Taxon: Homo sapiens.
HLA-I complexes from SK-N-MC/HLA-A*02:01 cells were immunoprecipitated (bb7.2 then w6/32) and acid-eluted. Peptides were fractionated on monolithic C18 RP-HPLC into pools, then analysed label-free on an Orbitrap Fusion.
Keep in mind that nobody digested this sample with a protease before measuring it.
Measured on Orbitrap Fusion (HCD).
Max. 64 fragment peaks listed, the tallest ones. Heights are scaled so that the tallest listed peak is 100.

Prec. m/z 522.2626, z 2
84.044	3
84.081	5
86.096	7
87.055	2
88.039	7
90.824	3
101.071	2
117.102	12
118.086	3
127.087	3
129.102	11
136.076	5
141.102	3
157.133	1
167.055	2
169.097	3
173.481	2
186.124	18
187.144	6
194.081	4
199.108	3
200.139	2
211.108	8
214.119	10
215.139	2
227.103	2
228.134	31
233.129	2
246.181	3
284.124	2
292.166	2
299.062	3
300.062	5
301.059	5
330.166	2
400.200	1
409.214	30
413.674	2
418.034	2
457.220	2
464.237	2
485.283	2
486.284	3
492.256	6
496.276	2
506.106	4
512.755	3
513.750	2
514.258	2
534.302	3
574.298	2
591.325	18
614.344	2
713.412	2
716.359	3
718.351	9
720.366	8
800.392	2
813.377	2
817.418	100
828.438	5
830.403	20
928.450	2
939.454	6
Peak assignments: 118.086: y1 +V | 246.181: y2 +K | 496.276: y4 +SY | 716.359: y6 +GY | 830.403: y7 +N | 214.119: b2 +NV | 813.377: y7-NH3 | 87.055: a1 | 186.124: a2 | 513.750: parent-NH3++ | 84.081: Imm-K-NH3 | 136.076: Imm-Y
Call: NVNGYSYKV [near certain]
PTMs: none; Theoretical neutral mass: 1042.5084 Da; Precursor mass error: +2.2 ppm; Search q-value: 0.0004; Organism: Homo sapiens; Observed mass: 1042.511 Da; Order taken from the database: N1-V2, G4-Y5, S6-Y7
Likely interfering peptide: VQPEGPYRV [z=2] - 228.134: b2 | 534.302: y4 | 591.325: y5 | 720.366: y6 | 817.418: y7